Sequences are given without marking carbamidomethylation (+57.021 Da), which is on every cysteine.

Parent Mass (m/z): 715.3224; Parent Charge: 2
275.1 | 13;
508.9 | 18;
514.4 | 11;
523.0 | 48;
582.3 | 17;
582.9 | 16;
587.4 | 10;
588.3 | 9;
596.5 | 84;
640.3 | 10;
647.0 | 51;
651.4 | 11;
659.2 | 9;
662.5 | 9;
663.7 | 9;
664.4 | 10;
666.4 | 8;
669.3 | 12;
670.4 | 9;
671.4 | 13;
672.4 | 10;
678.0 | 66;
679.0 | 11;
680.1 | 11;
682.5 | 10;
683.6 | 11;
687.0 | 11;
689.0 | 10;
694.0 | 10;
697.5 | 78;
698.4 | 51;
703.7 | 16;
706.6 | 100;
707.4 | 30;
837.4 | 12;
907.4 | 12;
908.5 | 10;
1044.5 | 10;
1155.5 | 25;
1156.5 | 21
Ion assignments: [(275.1, "b2"), (523.0, "y4 or b8^2+"), (596.5, "b9^2+"), (647.0, "y10^2+"), (678.0, "b10^2+"), (706.6, "prec-H2O^2+"), (907.4, "b7"), (1044.5, "b8"), (1155.5, "y9"), (1156.5, "y9 iso1")]
ID: HHNYLQNHFYG (prob. 98%)
PTMs: none | Elemental formula: C66H84N20O17 | Intensity explained: 48% | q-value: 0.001 | Neutral mass: 1428.630 Da | Residues the ladder does not order: N3-N7

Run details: Sample conditions: run type: standard; material: synthetic tryptic peptide pool. The fragmentation method was CID, and the measurements were made on Orbitrap Fusion ETD. Fragment m/z values are accurate only to about 0.5. These are synthetic peptides, not a digest.